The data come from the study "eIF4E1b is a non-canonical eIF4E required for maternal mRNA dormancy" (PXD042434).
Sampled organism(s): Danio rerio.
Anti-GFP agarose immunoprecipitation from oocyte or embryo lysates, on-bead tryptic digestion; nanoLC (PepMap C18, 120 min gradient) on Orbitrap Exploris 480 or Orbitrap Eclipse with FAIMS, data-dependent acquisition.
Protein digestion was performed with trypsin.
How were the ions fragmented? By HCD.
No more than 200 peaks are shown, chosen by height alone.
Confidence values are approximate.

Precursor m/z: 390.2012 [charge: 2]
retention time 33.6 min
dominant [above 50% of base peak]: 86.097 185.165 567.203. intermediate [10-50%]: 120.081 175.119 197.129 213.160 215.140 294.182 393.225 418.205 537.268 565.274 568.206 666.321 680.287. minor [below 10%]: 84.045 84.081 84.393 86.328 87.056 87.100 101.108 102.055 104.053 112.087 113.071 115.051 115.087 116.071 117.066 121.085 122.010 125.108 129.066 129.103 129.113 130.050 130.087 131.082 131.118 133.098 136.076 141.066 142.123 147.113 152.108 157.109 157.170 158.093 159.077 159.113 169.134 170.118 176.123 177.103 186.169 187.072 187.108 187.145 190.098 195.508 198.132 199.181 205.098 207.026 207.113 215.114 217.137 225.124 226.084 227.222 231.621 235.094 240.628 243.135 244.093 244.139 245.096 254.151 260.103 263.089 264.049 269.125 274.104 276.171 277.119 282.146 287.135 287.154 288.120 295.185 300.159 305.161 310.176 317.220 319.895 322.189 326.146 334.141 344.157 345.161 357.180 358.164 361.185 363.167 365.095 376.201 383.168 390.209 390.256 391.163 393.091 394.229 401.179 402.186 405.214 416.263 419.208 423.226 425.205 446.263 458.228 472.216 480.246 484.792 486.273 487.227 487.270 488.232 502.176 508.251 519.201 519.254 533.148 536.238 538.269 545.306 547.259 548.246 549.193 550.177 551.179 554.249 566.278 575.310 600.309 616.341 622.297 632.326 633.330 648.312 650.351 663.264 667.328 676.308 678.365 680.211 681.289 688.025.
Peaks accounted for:
| m/z | ion |
|---|---|
| 84.05 | imm E-H2O |
| 84.08 | imm K-NH3 |
| 86.10 | imm L/I |
| 87.10 | imm L/I isotope |
| 101.11 | imm K |
| 102.06 | a1 |
| 120.08 | imm F |
| 121.09 | imm F isotope |
| 129.10 | y1-H2O |
| 130.09 | y1-NH3 |
| 147.11 | y1 |
| 215.14 | a2 |
| 225.12 | b2-H2O |
| 226.08 | internal-GGE-H2O |
| 231.62 | y4-H2O²⁺ |
| 240.63 | y4²⁺ |
| 243.14 | b2 |
| 244.09 | internal-GGE |
| 245.10 | internal-GGE isotope |
| 276.17 | y2-H2O |
| 282.15 | b3-H2O |
| 294.18 | y2 |
| 295.19 | y2 isotope |
| 300.16 | b3 |
| 334.14 | internal-GEF |
| 357.18 | b4 |
| 391.16 | internal-GGEF |
| 405.21 | y3-H2O |
| 423.23 | y3 |
| 480.25 | y4 |
| 519.25 | y5-H2O |
| 537.27 | y5 |
| 538.27 | y5 isotope |
| 650.35 | y6 |
Candidate peptides:
1) EIGGEFK | 99%
Modifications: none
Molecular formula: C35H54N8O12
Theoretical neutral mass: 778.3861 Da
Mass error: +2.2 ppm
Share of listed intensity explained: 33%
From protein: AHNAK nucleoprotein (ahnak, F1QZ50)
Location: 423-429
Precursor neutral mass: 778.388 Da
Stretches of unproven order: none